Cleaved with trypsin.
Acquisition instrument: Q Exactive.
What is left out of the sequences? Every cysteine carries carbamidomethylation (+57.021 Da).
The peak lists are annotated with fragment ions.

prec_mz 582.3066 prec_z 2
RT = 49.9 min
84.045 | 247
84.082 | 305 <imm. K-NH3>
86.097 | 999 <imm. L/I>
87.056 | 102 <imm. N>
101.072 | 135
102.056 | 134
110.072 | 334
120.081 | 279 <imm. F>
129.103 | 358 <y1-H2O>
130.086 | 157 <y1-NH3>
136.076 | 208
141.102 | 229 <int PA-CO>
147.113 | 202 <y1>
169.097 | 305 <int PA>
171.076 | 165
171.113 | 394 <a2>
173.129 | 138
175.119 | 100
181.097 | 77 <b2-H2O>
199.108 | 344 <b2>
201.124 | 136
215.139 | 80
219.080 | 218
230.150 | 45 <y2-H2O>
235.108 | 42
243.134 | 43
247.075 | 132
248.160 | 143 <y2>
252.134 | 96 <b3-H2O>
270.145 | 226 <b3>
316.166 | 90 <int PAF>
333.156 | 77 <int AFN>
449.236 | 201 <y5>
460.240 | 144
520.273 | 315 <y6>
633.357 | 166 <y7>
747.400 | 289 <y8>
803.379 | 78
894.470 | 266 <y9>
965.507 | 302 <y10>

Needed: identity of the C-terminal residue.
Lysine [K].

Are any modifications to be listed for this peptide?
None.

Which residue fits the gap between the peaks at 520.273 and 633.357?
Observed difference: 113.084. Matching residue: leucine or isoleucine (L/I). Residue mass: 113.084.

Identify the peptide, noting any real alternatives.
  TPAFNIAGGSTK (99%)